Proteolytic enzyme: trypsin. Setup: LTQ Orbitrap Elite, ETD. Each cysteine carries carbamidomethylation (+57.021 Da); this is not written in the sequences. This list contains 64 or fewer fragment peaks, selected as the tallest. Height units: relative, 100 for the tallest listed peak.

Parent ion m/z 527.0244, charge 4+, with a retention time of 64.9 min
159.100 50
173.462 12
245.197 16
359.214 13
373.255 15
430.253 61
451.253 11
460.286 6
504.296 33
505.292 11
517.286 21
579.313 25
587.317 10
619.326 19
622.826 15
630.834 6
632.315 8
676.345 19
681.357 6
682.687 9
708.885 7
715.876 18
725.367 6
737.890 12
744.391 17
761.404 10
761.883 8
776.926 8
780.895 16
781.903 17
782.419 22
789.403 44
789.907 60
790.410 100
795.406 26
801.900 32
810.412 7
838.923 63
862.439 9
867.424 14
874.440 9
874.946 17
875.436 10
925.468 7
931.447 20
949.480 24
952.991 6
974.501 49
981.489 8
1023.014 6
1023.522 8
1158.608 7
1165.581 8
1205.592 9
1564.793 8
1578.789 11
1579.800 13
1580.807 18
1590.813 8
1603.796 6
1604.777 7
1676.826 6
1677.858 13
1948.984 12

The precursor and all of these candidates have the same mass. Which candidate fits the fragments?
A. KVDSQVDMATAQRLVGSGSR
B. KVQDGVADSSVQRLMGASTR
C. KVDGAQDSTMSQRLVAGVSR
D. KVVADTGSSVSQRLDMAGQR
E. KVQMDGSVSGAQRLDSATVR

E.

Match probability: 0.99
Annotated peaks:
  159.100 z1
  359.214 z3
  430.253 z4
  517.286 z5
  632.315 z6
  451.253 z8 2+
  579.313 z11 2+
  622.826 z12 2+
  715.876 z14 2+
  744.391 z15 2+
  801.900 z16 2+
  867.424 z17 2+
  931.447 z18 2+
  245.197 c2
  373.255 c3
  504.296 c4
  619.326 c5
  676.345 c6
  862.439 c8
  949.480 c9
  1205.592 c12
  681.357 c13 2+
  737.890 c14 2+
  795.406 c15 2+
  1676.826 c16
  838.923 c16 2+
  874.440 c17 2+
  974.501 c19 2+
  1603.796 z16+H
  874.946 c17 2+ 13C